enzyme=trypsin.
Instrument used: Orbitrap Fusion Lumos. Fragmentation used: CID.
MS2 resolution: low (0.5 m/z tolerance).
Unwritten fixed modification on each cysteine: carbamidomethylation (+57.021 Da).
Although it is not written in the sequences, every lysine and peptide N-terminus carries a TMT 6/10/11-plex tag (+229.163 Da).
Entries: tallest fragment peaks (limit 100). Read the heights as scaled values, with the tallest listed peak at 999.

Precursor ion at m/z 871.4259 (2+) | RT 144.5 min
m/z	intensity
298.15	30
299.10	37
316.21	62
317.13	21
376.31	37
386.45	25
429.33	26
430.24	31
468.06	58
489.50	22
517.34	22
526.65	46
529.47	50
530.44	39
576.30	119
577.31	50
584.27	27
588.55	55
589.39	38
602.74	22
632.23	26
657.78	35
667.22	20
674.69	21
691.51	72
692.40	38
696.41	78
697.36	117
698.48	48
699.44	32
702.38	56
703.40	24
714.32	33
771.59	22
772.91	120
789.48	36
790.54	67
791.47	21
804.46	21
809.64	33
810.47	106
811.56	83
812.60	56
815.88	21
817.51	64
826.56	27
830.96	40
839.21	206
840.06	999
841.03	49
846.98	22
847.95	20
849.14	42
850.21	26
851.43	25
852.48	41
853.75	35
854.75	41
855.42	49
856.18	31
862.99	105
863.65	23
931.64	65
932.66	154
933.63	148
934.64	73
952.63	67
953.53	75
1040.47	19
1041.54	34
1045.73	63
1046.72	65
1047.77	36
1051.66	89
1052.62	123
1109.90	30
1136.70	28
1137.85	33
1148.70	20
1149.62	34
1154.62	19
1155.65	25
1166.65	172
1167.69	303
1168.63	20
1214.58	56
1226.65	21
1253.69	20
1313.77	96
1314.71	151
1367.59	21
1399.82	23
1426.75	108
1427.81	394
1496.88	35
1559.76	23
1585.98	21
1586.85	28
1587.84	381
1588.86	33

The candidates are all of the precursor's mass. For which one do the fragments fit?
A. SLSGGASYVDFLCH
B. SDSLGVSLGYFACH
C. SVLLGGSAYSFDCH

A, i.e. SLSGGASYVDFLCH. b and y ions with a match: 20 for A, 7 for B and 6 for C.

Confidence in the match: 99%
Fragment annotation:
316.21	y(2)
429.33	y(3)
576.30	y(4)
691.51	y(5)
790.54	y(6)
953.53	y(7)
517.34	b(3)
789.48	b(7)
952.63	b(8)
1051.66	b(9)
1166.65	b(10)
1313.77	b(11)
1426.75	b(12)
1586.85	b(13)
298.15	y(2)-H2O
771.59	b(7)-H2O
1148.70	b(10)-H2O
489.50	a(3)
577.31	y(4) iso1
692.40	y(5) iso1
791.47	y(6) iso1